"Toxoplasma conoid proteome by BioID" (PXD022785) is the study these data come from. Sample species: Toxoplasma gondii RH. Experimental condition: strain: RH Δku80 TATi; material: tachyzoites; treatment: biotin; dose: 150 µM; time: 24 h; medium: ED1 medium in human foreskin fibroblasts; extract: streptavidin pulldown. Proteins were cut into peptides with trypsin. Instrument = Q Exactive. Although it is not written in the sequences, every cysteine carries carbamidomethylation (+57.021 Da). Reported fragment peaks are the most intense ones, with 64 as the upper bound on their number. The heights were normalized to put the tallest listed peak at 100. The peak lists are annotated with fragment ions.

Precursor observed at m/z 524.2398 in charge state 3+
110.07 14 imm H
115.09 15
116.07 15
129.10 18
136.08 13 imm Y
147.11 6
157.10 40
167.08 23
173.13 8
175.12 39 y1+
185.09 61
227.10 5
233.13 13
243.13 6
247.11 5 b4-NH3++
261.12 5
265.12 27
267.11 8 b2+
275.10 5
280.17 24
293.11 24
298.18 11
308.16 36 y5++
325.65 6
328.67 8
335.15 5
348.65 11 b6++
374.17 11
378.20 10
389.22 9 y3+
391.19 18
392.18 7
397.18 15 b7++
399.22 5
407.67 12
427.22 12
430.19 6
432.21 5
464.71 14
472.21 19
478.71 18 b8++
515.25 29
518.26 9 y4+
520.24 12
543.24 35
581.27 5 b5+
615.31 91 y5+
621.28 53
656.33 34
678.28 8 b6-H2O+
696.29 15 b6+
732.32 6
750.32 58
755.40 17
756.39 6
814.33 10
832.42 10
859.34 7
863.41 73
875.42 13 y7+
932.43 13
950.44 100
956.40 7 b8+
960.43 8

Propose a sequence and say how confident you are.
HEKDADPYPEVDR
Posterior probability: 0.99

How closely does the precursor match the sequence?
m/z (calc) = 524.2426; error = -5.3 ppm.

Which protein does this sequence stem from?
Acetyl-CoA carboxylase ACC1 (TGVEG_221320, B9QH60), residues 1854 to 1866; number of other genes with the same peptide: 1.

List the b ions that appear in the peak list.
b2, b5, b6, b7 and b8.